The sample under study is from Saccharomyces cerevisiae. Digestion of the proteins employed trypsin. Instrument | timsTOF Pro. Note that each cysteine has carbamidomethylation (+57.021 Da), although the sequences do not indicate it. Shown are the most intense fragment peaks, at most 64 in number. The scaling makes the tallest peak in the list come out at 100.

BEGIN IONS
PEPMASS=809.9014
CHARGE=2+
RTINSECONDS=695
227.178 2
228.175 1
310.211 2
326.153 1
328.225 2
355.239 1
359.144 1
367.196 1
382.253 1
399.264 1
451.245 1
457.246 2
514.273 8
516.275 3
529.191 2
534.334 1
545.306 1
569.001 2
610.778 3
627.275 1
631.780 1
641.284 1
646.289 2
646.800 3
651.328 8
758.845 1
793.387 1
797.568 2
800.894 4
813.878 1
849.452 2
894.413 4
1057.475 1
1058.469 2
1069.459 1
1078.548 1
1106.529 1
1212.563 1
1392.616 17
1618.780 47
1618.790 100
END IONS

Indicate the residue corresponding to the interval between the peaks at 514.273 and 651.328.
The residue mass of histidine (H) is 137.059, which matches the gap of 137.055.

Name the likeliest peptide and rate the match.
{"LITAYYNEHGPGQR": "99%"}

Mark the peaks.
227.178: b2, 310.211: b3-H2O, 328.225: b3, 399.264: b4, 457.246: y4, 514.273: y5, 610.778: y10(2+), 646.289: y11(2+), 651.328: y6, 800.894: precursor-H2O(2+), 894.413: y8, 1057.475: y9, 1392.616: y12, 1618.790: precursor

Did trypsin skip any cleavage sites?
None.